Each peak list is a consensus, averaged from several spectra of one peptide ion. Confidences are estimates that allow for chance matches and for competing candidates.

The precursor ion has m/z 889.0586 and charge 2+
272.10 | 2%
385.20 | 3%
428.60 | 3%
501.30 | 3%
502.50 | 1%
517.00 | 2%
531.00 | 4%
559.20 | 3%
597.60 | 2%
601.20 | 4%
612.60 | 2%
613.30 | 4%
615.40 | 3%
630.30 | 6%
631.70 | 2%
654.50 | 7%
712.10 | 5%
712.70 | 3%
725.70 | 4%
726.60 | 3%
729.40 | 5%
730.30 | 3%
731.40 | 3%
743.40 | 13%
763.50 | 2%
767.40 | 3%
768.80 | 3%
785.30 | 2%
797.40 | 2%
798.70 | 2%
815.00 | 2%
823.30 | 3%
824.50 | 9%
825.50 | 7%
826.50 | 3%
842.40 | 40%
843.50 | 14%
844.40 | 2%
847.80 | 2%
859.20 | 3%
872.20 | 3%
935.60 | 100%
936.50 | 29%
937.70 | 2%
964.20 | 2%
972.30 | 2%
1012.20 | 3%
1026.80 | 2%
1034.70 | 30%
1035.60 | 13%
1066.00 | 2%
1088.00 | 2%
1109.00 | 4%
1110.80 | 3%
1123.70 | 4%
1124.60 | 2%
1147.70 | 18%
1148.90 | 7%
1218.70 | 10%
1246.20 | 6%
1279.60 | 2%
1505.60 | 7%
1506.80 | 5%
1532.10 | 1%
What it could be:
1. LQFGLALVPAIGVLIPR (99%)
Share of listed intensity explained: 69%
Bonds covered: 8 of 16
Ions assigned: 272.10: y2; 385.20: y3; 559.20: b5; 613.30: b6-17; 630.30: b6; 654.50: y6; 743.40: b7; 767.40: y7; 824.50: b8-18; 842.40: b8; 843.50: b8 isotope; 935.60: y9; 936.50: y9 isotope; 1034.70: y10; 1035.60: y10 isotope; 1123.70: b11; 1124.60: b11 isotope; 1147.70: y11; 1218.70: y12

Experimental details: Sample organism: Schizosaccharomyces pombe. Fragment ions were generated by CID. MS2 resolution: low (0.5 m/z tolerance).